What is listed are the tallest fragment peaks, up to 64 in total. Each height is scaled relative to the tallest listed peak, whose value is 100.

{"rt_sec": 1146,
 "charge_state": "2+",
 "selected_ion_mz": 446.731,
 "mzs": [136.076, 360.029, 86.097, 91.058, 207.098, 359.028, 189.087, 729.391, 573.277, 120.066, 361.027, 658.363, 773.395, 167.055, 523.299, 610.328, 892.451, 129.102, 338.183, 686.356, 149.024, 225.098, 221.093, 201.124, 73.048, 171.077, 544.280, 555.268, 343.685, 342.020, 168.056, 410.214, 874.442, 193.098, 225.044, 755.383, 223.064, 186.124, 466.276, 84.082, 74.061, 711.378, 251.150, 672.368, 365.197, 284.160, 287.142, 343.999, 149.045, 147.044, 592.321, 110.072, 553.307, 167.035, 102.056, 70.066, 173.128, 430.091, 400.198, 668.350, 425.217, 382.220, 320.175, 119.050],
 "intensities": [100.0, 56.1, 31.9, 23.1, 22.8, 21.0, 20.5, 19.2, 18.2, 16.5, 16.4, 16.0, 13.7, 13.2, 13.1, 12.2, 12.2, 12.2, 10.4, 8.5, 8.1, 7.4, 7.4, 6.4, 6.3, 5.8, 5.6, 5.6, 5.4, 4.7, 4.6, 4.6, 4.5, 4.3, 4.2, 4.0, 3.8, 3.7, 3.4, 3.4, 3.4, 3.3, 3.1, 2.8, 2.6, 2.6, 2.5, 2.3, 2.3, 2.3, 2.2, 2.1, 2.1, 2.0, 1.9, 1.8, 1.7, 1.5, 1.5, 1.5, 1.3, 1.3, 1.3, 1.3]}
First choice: YGKSHLST (0.99)
Modifications: none
Formula: C39H61N11O13
Explained intensity: 62%
Bonds covered: 6 of 7
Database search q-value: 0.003
Protein match: Zinc finger protein 703 (ZNF703, Q9H7S9)
Neutral mass: 891.447 Da
Residues the ladder does not order: S4-H5
Peak identities: {"y1": 120.066, "y2": 207.098, "y5": 544.280, "y6": 672.368, "y7": 729.391, "y7^2+": 365.197, "b2": 221.093, "b5": 573.277, "b5^2+": 287.142, "b6": 686.356, "b6^2+": 343.685, "b7": 773.395, "y1-H2O": 102.056, "y2-H2O": 189.087, "y7-H2O": 711.378, "b5-H2O": 555.268, "b6-H2O": 668.350, "b7-H2O": 755.383, "a2": 193.098, "a6": 658.363, "p": 892.451, "internal LS-CO": 173.128, "internal GK": 186.124, "internal LS": 201.124, "internal SH": 225.098, "internal HL": 251.150, "internal SHL-H2O": 320.175, "internal SHL": 338.183, "internal GKSH": 410.214, "internal SHLS": 425.217, "internal KSHL": 466.276, "T immonium": 74.061, "K-NH3 immonium": 84.082, "L/I immonium": 86.097, "H immonium": 110.072, "Y immonium": 136.076}

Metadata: Material from Homo sapiens was analysed. The experiment did not involve protease digestion of the sample. Acquired on orbitrap.